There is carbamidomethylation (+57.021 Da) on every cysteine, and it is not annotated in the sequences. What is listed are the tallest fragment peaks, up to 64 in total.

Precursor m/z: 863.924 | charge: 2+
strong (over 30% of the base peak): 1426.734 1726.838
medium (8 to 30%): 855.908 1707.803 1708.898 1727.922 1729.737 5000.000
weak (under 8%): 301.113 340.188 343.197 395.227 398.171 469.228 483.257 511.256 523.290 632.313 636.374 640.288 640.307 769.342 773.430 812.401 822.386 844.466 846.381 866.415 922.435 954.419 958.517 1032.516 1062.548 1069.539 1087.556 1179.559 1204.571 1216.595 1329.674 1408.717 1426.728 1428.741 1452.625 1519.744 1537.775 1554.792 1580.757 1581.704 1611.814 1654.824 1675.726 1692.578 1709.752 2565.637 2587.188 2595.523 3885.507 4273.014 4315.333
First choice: DGQPIEENAHIQFTK
Certainty: 99%
Alternatives: none close
Modifications: none | Formula: C75H115N21O26 | Matched intensity: 65% | Bond coverage: 13 of 14 | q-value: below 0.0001 | Source protein: Ig-like domain-containing protein (XAT740_LOCUS44311, A0A815YAX1) | Precursor neutral mass: 1725.833 Da
Ion assignments:
| m/z | ion |
|---|---|
| 395.23 | y3 |
| 523.29 | y4 |
| 636.37 | y5 |
| 773.43 | y6 |
| 844.47 | y7 |
| 958.52 | y8 |
| 1087.56 | y9 |
| 1216.60 | y10 |
| 1329.67 | y11 |
| 1426.73 | y12 |
| 1554.79 | y13 |
| 1611.81 | y14 |
| 301.11 | b3 |
| 398.17 | b4 |
| 511.26 | b5 |
| 640.29 | b6 |
| 769.34 | b7 |
| 954.42 | b9 |
| 1204.57 | b11 |
| 1580.76 | b14 |
| 1069.54 | y9-H2O |
| 1408.72 | y12-H2O |
| 1537.78 | y13-NH3 |
| 483.26 | a5 |
| 1726.84 | precursor |
| 340.19 | int(PIE) |
| 469.23 | int(PIEE) |

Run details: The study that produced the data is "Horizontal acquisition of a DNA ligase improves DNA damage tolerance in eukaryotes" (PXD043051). organism=Adineta vaga. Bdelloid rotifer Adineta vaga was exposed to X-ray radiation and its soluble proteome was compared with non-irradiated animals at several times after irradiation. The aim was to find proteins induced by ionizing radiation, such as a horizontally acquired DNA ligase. Conditions of this sample: material: whole animal soluble protein extract. Proteins were proteolysed with trypsin. Instrument | timsTOF Pro.